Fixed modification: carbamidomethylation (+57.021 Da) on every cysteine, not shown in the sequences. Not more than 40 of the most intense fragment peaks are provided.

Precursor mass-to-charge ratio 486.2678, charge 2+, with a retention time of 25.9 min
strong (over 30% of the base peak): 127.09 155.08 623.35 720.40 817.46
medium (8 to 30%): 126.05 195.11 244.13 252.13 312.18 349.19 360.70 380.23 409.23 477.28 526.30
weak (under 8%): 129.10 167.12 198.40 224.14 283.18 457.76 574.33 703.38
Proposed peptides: {"GPPPPPGQPK": "99%"}
PTMs: none
Precursor error: -2.6 ppm
Precursor neutral mass: 970.521 Da
Stretches of unproven order: P6-K10
Explained peaks:
a2	127.09
y1-H2O	129.10
b2	155.08
int(PP-CO)	167.12
int(PP)	195.11
a3	224.14
b3	252.13
y6 2+	312.18
b4	349.19
y7 2+	360.70
y8 2+	409.23
y9 2+	457.76
y5	526.30
y6	623.35
y7-NH3	703.38
y7	720.40
y8	817.46

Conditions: The biological source of the sample is Homo sapiens. Recorded for this sample: material: saliva; clinical group: healthy; fraction: 7. Fragmented by HCD.